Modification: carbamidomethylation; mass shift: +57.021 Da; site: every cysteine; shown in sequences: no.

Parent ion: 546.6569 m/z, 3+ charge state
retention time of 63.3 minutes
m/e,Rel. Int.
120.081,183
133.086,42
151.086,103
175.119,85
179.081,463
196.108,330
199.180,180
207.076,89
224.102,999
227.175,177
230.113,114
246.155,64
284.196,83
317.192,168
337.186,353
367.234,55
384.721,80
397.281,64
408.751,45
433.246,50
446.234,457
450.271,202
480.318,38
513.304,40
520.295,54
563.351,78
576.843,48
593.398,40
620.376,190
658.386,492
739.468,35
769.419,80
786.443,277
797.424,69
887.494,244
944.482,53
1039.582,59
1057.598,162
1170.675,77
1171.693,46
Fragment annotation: [(175.119, "y1"), (199.180, "internal LL-CO"), (224.102, "b2-H2O"), (227.175, "internal LL"), (230.113, "internal TQ"), (246.155, "y2"), (284.196, "internal LLG"), (317.192, "y3"), (337.186, "b3-H2O"), (384.721, "y7-H2O^2+"), (397.281, "internal LLLG"), (446.234, "y4"), (450.271, "b4-H2O"), (520.295, "y10-H2O^2+"), (563.351, "b5-H2O"), (576.843, "y11-H2O^2+"), (620.376, "b6-H2O"), (658.386, "y6"), (769.419, "y7-NH3"), (786.443, "y7"), (887.494, "y8"), (1039.582, "y10-H2O"), (1057.598, "y10"), (1170.675, "y11")]
Proposed peptide: [+42.0106]-QALLLGLTQLVEAAR
Estimated confidence: very high, 99%
Modified residues: acetylation on the N-terminus; Chemical formula: C73H128N20O22; Mass error: -1.4 ppm; Matched intensity: 74%; Bond coverage: 9 of 14; From protein: Soluble scavenger receptor cysteine-rich domain-containing protein SSC5D (SSC5D, A1L4H1); Order not shown by the fragments: Q1-L4, G6-L7, L10-V11

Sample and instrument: Sample from Homo sapiens. Cleavage enzyme: trypsin. Frag. method: HCD.